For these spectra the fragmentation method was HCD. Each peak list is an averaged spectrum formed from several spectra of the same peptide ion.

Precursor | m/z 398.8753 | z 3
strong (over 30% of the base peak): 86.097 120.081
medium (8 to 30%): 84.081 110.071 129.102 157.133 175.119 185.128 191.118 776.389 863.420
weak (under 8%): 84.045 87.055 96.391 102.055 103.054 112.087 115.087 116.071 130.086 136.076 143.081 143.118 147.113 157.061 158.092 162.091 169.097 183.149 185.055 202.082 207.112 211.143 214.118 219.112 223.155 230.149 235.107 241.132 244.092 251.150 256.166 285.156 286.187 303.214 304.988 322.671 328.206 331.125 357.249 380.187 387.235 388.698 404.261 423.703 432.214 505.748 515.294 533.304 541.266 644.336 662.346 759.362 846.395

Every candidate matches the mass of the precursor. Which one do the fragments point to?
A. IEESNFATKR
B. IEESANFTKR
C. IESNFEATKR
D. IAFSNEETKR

Final answer: D, IAFSNEETKR. Ion types: b and y; matched: 4 for A, 4 for B, 4 for C and 12 for D.

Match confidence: 99%
Matched peaks: 175.119 -> y1; 303.214 -> y2; 404.261 -> y3; 533.304 -> y4; 662.346 -> y5; 776.389 -> y6; 388.698 -> y6++; 863.420 -> y7; 432.214 -> y7++; 505.748 -> y8++; 541.266 -> y9++; 185.128 -> b2; 158.092 -> y1-NH3; 286.187 -> y2-NH3; 387.235 -> y3-NH3; 515.294 -> y4-H2O; 644.336 -> y5-H2O; 322.671 -> y5-H2O++; 759.362 -> y6-NH3; 380.187 -> y6-NH3++; 846.395 -> y7-NH3; 423.703 -> y7-NH3++; 157.133 -> a2; 191.118 -> int AF-CO; 202.082 -> int SN; 207.112 -> int FS-CO; 219.112 -> int AF; 230.149 -> int TK; 235.107 -> int FS; 244.092 -> int NE; 331.125 -> int SNE; 84.045 -> imm. E-H2O; 84.081 -> imm. K-NH3; 86.097 -> imm. L/I; 87.055 -> imm. N; 102.055 -> imm. E; 112.087 -> imm. R-NH3; 120.081 -> imm. F